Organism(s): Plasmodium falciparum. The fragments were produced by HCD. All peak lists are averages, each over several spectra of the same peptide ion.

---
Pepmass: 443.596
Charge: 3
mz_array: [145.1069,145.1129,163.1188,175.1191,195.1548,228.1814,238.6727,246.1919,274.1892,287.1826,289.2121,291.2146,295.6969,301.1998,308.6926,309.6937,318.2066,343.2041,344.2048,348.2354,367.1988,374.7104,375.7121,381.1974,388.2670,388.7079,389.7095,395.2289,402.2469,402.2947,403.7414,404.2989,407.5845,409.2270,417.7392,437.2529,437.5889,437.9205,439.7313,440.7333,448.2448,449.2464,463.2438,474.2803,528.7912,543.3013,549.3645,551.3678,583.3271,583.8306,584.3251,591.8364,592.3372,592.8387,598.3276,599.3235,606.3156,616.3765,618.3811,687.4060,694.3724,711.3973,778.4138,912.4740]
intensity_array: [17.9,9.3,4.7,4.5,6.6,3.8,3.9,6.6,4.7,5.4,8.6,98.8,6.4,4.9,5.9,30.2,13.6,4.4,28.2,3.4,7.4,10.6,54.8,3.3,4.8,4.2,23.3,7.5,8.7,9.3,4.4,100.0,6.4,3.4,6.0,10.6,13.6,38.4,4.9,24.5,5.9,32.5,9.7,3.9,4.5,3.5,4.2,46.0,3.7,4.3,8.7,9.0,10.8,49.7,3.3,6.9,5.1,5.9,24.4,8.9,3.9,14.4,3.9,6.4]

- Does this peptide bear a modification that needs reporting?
  Yes. The peptide carries the following: an iTRAQ 4-plex tag on the N-terminus, an iTRAQ 4-plex tag on K1, carbamidomethylation on C4 and an iTRAQ 4-plex tag on K7.

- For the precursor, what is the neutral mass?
  Neutral mass = 3 × (m/z − 1.00728) = 1327.766 Da.

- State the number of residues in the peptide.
  Residue count: 7.

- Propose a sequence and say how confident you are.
  (itraq4)-K(itraq4)SNC(cam)FIK(itraq4) [confident]

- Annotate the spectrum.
  y2 404.2989 | y1 291.2146 | y3 551.3678 | precursor-NH3^3+ 437.9205 | b3^2+ 309.6937 | b3 618.3811 | b4^2+ 389.7095 | intact tag 145.1069 | y4 711.3973 | precursor-H2O^3+ 437.5889 | b5^2+ 463.2438 | y6 912.4740 | y1-NH3 274.1892 | y4-NH3 694.3724 | b4 778.4138 | b4-NH3^2+ 381.1974

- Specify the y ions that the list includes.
  y1, y2, y3, y4 and y6.